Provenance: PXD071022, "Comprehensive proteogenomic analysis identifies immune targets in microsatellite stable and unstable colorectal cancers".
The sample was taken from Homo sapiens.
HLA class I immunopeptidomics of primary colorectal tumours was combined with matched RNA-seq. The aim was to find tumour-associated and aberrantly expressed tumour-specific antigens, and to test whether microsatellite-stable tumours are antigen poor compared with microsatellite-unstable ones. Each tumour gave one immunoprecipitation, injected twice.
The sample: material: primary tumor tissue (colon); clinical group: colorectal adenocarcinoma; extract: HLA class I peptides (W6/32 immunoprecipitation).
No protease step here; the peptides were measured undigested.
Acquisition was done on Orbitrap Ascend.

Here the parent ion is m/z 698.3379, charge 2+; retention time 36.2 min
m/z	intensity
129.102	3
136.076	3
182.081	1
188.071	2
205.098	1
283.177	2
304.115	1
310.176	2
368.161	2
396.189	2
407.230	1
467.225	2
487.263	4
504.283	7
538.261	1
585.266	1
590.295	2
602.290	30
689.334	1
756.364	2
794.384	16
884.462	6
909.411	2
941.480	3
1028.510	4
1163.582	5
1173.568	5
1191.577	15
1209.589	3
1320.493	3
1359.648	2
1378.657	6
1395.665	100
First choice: RSKDDPGKGSYW
ID confidence: secure
Runners-up: -
Chemical formula: C61H90N18O20
Monoisotopic mass: 1394.6579 Da
Precursor mass error: +2.4 ppm
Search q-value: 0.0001
Precursor neutral mass: 1394.661 Da
Order taken from the database: R1-D4, P6-G7
Peak labels:
129.102	3	n/a
136.076	3	Y immonium
182.081	1	n/a
188.071	2	n/a
205.098	1	y1
283.177	2	PGK internal
304.115	1	n/a
310.176	2	n/a
368.161	2	y2
396.189	2	n/a
407.230	1	n/a
467.225	2	n/a
487.263	4	b4
504.283	7	n/a
538.261	1	n/a
585.266	1	b5-17
590.295	2	PGKGSY internal
602.290	30	b5
689.334	1	prec-18(2+)
756.364	2	b7
794.384	16	y7
884.462	6	b8
909.411	2	y8
941.480	3	b9
1028.510	4	b10
1163.582	5	a11
1173.568	5	b11-18
1191.577	15	b11
1209.589	3	n/a
1320.493	3	n/a
1359.648	2	n/a
1378.657	6	n/a
1395.665	100	prec